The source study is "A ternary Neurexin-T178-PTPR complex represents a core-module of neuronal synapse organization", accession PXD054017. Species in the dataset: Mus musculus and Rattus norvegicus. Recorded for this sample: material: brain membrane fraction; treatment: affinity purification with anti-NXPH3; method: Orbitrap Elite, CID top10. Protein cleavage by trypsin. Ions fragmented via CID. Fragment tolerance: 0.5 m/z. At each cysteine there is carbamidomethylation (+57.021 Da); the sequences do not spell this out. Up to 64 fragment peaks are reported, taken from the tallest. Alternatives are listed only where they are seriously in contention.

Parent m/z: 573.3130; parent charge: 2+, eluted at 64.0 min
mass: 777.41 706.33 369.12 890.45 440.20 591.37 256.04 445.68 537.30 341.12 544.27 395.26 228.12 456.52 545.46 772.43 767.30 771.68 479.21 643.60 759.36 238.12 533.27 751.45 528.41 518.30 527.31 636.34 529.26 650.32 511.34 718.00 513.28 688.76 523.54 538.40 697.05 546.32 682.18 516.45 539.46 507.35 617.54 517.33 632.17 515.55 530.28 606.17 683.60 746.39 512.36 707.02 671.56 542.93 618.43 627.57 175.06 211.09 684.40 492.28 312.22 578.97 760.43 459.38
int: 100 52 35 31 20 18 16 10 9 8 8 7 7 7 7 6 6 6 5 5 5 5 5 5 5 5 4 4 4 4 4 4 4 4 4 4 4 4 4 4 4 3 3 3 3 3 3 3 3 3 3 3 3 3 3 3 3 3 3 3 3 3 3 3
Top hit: [Formyl]-NIIADPVTFK
Match probability: 85%
Alternative assignments: none of these (confidence 15%)
Formula: C53H84N12O16
Monoisotopic mass: 1144.6128 Da
Precursor mass error: -1.2 ppm
Explained intensity: 64%
Backbone bonds with an ion: 5 of 9
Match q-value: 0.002
Fragment ions:
777.41,y7
706.33,y6
369.12,b3
890.45,y8
440.20,b4
591.37,y5
256.04,b2
445.68,y8++
537.30,b5-H2O
341.12,a3
395.26,y3
228.12,a2
759.36,y7-H2O
238.12,b2-H2O
751.45,b7
538.40,b5-H2O M+1